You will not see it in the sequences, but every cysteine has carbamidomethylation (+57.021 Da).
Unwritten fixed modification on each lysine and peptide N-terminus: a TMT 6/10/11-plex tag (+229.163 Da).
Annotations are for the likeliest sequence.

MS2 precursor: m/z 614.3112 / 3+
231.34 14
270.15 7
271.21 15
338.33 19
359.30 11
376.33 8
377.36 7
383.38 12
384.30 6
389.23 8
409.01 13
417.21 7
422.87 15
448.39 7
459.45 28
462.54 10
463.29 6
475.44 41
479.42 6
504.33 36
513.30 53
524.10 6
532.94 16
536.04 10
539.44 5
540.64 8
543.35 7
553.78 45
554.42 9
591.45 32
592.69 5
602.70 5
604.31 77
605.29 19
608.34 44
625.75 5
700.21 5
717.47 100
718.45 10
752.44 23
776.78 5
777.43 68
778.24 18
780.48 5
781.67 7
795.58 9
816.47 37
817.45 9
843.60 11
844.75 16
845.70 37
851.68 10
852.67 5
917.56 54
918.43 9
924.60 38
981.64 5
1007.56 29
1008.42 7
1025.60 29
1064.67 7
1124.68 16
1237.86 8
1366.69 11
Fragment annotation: y2 +YR = 338.33 | y3 +H = 475.44 | y4 +E = 604.31 | y5 +L = 717.47 | y5^2 = 359.30 | y6 +V = 816.47 | y6^2 = 409.01 | y7 +T = 917.56 | y7^2 = 459.45 | y8 +F = 1064.67 | y8^2 = 532.94 | b2 +TM = 462.54 | b3 +E = 591.45 | b4 +W = 777.43 | b5 +F = 924.60 | b6 +T = 1025.60 | b6^2 = 513.30 | b7 +V = 1124.68 | b8 +L = 1237.86 | b9 +E = 1366.69 | b10^2 +H = 752.44 | y8-H2O^2 = 524.10 | b6-H2O = 1007.56 | b7-H2O^2 = 553.78 | b6-H2O^2 or y11^3 = 504.33 | parent-H2O^3 = 608.34 | y4 M+1 = 605.29 | y5 M+1 = 718.45 | b4 M+1 = 778.24 | y6 M+1 = 817.45 | y7 M+1 = 918.43 | b6-H2O M+1 = 1008.42
ID: TMEWFTVLEHYR
Confidence: 0.99
Not ruled out: none in contention
Modified residues: only the fixed ones
Elemental formula: C83[13C]4H126N19[15N]O22S
Calculated monoisotopic mass: 1839.9181 Da
Precursor mass error: -3.4 ppm
From protein: Myosin-binding protein C, cardiac-type (Mybpc3, O70468)
Order not shown by the fragments: T1-M2, Y11-R12

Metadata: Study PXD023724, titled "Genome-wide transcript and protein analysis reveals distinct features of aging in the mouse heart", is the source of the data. Source organism: Mus musculus. Recorded for this sample: strain: Diversity Outbred; material: heart; mixed in run: 10 mice of ages 6, 12 and 18 months, both sexes. Protein digestion was performed with trypsin. The instrument was Orbitrap Fusion, and the fragmentation method was CID. Fragment m/z values are accurate only to about 0.5.